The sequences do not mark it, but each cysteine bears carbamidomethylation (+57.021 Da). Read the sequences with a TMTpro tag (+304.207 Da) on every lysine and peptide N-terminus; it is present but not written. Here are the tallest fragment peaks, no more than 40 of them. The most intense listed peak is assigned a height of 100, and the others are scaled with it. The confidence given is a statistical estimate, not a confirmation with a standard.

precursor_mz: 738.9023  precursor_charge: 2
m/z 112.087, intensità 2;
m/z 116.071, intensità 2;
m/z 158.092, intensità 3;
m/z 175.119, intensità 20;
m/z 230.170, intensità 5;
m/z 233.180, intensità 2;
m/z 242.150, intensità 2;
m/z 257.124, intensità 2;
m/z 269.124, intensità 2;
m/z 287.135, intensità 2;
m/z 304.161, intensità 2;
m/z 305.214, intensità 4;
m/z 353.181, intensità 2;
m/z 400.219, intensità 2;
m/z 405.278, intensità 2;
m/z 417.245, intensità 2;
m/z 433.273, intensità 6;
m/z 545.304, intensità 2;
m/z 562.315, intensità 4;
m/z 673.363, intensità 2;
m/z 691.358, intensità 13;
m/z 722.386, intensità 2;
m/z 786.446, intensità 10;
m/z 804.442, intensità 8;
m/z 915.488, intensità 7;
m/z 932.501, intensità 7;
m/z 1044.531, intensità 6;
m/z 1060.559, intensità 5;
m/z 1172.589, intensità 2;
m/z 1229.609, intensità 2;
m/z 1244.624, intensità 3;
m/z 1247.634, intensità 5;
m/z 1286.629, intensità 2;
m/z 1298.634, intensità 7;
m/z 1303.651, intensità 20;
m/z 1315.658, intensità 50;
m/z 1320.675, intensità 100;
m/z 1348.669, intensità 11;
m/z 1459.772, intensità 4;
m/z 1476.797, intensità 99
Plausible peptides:
  QEELQQLER, 99%
Modified residues: only the fixed ones
Elemental formula: C56[13C]7H106N16[15N]2O22
Bonds covered: 8 of 8
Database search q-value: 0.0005
Taxon: Python bivittatus
Observed mass: 1475.790 Da
Marked peaks: 112.087 imm. R-NH3, 158.092 y1-NH3, 175.119 y1, 287.135 y2-NH3, 304.161 y2, 305.214 intact tag, 400.219 y3-NH3, 405.278 a1, 417.245 y3, 433.273 b1, 545.304 y4, 562.315 b2, 673.363 y5, 691.358 b3, 786.446 y6, 804.442 b4, 915.488 y7, 932.501 b5, 1044.531 y8, 1060.559 b6, 1476.797 parent

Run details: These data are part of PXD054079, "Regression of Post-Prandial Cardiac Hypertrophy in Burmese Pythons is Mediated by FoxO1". Source species: Python bivittatus. Sample details: material: heart ventricle tissue; mixed: pooled feeding timepoints (TMT multiplex). Protein cleavage by trypsin. These spectra were measured on Q Exactive HF-X. These are deconvoluted peaks, so an ion of higher charge, the precursor included, can appear at its 1+ m/z.